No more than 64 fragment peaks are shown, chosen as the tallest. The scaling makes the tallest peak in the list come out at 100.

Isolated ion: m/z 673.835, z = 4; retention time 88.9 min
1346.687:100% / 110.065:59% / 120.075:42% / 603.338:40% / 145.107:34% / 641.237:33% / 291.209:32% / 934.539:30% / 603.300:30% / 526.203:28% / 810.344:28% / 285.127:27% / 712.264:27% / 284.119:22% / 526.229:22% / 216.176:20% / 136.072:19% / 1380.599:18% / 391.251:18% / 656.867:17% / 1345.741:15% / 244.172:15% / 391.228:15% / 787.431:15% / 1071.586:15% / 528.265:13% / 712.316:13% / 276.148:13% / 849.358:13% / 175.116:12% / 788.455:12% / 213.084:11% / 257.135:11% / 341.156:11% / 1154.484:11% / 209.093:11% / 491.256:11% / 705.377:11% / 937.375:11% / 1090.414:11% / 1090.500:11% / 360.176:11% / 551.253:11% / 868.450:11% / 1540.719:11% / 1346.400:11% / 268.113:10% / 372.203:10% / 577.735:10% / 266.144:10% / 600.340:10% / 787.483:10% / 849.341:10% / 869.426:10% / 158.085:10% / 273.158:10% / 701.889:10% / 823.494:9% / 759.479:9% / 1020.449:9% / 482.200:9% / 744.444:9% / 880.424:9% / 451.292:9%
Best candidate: [+144.1021]-VFPDALFHQLLLAM[+15.9949]SHADC[+45.9877]TTR (0.90)
Mods: an iTRAQ 4-plex tag on the N-terminus, oxidation on M14 and methylthio (MMTS) blocking on C19; Molecular formula: C116[13C]3H186N31[15N]O33S3; Monoisotopic mass: 2691.3093 Da; Matched intensity: 19%
Identified fragments:
175.116 y1
526.203 y4
641.237 y5
712.264 y6
849.341 y7
1380.599 y12
391.251 b2
603.338 b4
1071.586 b8
656.867 b10 2+

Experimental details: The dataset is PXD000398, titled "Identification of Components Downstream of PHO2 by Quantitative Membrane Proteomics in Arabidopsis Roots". Sample origin: Arabidopsis thaliana. Conditions of this sample: material: root; fraction: SCX fraction 48. The sample was digested using trypsin. Instrument for these spectra: TripleTOF 5600.